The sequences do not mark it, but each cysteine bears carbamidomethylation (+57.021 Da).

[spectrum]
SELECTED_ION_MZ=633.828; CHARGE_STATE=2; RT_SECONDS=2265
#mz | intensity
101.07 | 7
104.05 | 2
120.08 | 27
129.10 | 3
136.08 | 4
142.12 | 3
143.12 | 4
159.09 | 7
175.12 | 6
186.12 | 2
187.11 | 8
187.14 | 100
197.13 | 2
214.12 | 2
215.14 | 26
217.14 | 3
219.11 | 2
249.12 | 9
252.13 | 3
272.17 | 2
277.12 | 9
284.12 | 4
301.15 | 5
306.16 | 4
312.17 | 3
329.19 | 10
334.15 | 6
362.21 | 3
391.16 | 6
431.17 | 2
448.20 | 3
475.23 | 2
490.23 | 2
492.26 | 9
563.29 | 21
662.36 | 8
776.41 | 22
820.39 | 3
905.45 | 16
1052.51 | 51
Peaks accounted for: 175.12 [y(1) +R] | 272.17 [y(2) +P] | 329.19 [y(3) +G] | 492.26 [y(4) +Y] | 563.29 [y(5) +A] | 662.36 [y(6) +V] | 776.41 [y(7) +N] | 905.45 [y(8) +E] | 1052.51 [y(9) +F] | 215.14 [b(2) +TI] | 362.21 [b(3) +F] | 312.17 [y(3)-NH3] | 475.23 [y(4)-NH3] | 197.13 [b(2)-H2O] | 187.14 [a(2)] | 186.12 [int(NV-CO)] | 214.12 [int(NV)] | 249.12 [int(FE-CO)] | 277.12 [int(FE)] | 391.16 [int(FEN)] | 490.23 [int(FENV)] | 120.08 [Imm-F] | 136.08 [Imm-Y]
Assignment: TIFENVAYGPR [confident, 99%]
Elemental formula: C58H87N15O17 | Calculated monoisotopic mass: 1265.6404 Da | Intensity explained: 83% | Backbone bonds with an ion: 9 of 10 | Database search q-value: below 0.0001 | Measured neutral mass: 1265.641 Da

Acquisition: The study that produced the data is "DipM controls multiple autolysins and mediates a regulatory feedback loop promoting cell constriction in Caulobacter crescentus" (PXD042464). Taxon: Caulobacter vibrioides. Experimental condition: strain: NA1000 derivative; material: cells; extract: anti-FLAG co-immunoprecipitation after formaldehyde crosslinking. The protease used was trypsin. MS2 spectra: HCD, acquired on Q Exactive Plus.